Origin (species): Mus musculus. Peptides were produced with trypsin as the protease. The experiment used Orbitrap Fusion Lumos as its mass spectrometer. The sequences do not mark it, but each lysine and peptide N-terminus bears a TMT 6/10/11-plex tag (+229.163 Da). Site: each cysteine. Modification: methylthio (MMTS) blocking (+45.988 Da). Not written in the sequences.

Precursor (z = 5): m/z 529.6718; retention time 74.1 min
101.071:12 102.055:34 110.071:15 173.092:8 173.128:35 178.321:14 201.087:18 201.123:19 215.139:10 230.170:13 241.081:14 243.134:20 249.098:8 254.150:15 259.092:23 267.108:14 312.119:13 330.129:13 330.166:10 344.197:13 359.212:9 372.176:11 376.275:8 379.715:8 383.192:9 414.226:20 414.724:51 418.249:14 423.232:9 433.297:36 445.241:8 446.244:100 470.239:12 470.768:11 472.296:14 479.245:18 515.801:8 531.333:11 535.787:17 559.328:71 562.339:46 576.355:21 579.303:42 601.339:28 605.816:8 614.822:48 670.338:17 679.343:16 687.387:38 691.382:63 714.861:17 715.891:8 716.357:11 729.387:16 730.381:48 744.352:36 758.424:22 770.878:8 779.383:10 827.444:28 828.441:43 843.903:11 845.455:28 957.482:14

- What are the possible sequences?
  {"SELQASLEEAEASLEHEEGK": 0.99}

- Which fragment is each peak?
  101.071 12 imm(Q)
102.055 34 imm(E)
110.071 15 imm(H)
173.092 8 internal EA-CO
173.128 35 internal SL-CO
178.321 14 ?
201.087 18 internal EA
201.123 19 internal SL
215.139 10 internal EL-CO
230.170 13 tag ion
241.081 14 internal EE-H2O
243.134 20 internal EL
249.098 8 internal EH-H2O
254.150 15 ?
259.092 23 internal EE
267.108 14 internal EH
312.119 13 internal EEA-H2O
330.129 13 internal EEA
330.166 10 internal SLE
344.197 13 ?
359.212 9 ?
372.176 11 internal LEE
376.275 8 y1+
379.715 8 ?
383.192 9 ?
414.226 20 ?
414.724 51 y5++
418.249 14 a2+
423.232 9 ?
433.297 36 y2+
445.241 8 ?
446.244 100 b2+
470.239 12 y6-H2O++
470.768 11 ?
472.296 14 ?
479.245 18 y6++
515.801 8 ?
531.333 11 a3+
535.787 17 y7++
559.328 71 b3+
562.339 46 y3+
576.355 21 ?
579.303 42 y8++
601.339 28 ?
605.816 8 y9-H2O++
614.822 48 y9++
670.338 17 y10-H2O++
679.343 16 y10++
687.387 38 b4+
691.382 63 y4+
714.861 17 y11++
715.891 8 ?
716.357 11 ?
729.387 16 ?
730.381 48 ?
744.352 36 ?
758.424 22 b5+
770.878 8 ?
779.383 10 y12++
827.444 28 b6-H2O+
828.441 43 y5+
843.903 11 y13++
845.455 28 b6+
957.482 14 y6+